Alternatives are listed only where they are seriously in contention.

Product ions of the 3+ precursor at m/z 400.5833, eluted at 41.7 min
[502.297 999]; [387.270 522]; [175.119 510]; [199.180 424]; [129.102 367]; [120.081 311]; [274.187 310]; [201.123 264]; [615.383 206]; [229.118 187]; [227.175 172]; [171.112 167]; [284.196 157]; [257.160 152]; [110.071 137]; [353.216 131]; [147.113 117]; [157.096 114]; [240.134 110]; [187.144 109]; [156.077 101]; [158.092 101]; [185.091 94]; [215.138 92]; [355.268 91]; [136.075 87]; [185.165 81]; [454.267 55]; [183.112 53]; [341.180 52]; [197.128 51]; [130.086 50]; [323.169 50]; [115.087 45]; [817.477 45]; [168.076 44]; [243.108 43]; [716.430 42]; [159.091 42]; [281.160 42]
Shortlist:
* IIGVTTLDIVR | 0.99
Molecular formula: C54H98N14O16 | Calculated mass: 1198.7285 Da
Labelled peaks: 129.102: int. GV-CO, 157.096: int. GV, 158.092: y1-NH3, 171.112: int. IG, 175.119: y1, 183.112: int. VT-H2O, 187.144: int. TL-CO, 197.128: int. TL-H2O, 199.180: a2, 201.123: int. VT, 215.138: int. TL, 227.175: b2, 229.118: int. LD, 257.160: y2-NH3, 274.187: y2, 284.196: b3, 387.270: y3, 502.297: y4, 615.383: y5, 716.430: y6, 817.477: y7

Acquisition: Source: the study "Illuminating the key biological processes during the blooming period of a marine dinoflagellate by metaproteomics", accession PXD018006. This one is from Prorocentrum donghaiense. Conditions of this sample: material: cells (field phytoplankton); setting: coastal sea, dinoflagellate bloom area; extract: tryptic peptides, high-pH reversed-phase fraction. The protease here was trypsin. Mass spectrometer: Q Exactive HF. Fragmentation method: HCD.